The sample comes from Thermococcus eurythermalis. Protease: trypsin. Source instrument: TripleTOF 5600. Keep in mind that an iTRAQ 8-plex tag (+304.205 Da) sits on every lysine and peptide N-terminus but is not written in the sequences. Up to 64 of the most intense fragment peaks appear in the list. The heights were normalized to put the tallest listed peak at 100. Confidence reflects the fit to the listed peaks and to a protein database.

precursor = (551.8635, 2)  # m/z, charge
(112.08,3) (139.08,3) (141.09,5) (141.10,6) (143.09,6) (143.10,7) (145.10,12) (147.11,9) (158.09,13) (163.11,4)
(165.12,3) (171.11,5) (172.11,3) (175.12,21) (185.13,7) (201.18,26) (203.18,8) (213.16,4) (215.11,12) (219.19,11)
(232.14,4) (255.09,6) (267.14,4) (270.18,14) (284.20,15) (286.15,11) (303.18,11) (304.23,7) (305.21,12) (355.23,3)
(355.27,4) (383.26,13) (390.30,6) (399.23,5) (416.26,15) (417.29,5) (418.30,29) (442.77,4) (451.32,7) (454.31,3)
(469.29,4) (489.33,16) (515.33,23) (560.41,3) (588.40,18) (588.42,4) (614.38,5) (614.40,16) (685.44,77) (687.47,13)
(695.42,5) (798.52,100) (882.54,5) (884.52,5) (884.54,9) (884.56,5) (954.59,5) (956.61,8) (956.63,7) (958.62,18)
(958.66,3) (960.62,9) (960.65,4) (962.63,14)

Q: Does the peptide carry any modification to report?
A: No modifications to list.

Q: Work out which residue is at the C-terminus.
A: Arginine, R.

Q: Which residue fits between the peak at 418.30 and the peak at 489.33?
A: Measured gap 71.03 versus residue mass 71.04: a match to alanine (A).

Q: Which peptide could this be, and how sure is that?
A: IAVVIAGR
Assignment confidence: 99%

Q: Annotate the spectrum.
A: 175.12 is y1, 232.14 is y2, 303.18 is y3, 416.26 is y4, 515.33 is y5, 614.40 is y6, 685.44 is y7, 418.30 is b1, 489.33 is b2, 588.40 is b3, 687.47 is b4, 158.09 is y1-NH3, 215.11 is y2-NH3, 286.15 is y3-NH3, 399.23 is y4-NH3, 390.30 is a1, 560.41 is a3, 171.11 is internal AV, 185.13 is internal IA, 213.16 is internal VI, 270.18 is internal AVV, 284.20 is internal VIA, 383.26 is internal AVVI

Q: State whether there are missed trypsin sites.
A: No, none.